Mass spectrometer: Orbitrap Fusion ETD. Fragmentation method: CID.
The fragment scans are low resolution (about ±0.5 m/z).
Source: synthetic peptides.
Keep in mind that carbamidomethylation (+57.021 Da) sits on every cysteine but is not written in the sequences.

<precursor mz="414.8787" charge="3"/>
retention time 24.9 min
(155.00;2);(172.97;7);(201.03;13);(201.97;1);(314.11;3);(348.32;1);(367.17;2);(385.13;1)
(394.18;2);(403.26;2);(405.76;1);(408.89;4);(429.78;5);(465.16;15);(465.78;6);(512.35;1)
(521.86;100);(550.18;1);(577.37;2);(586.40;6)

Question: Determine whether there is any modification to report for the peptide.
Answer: Negative.

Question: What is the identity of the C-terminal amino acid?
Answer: It is arginine (R).

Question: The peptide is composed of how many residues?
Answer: It contains 11 residues.

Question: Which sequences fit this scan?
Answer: AELAAFQAEHR
Match confidence: confident, 99%

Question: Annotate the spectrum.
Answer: a2 = 172.97; b2 = 201.03; b3 = 314.11; y6++ = 394.18; p-H2O+++ = 408.89; y7++ = 429.78; y8++ = 465.16; y9++ = 521.86; y10++ = 586.40

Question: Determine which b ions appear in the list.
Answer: b2 and b3.

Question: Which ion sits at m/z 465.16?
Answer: The m/z 465.16 peak is y8++, meaning the last 8 residues (AAFQAEHR), charge 2+.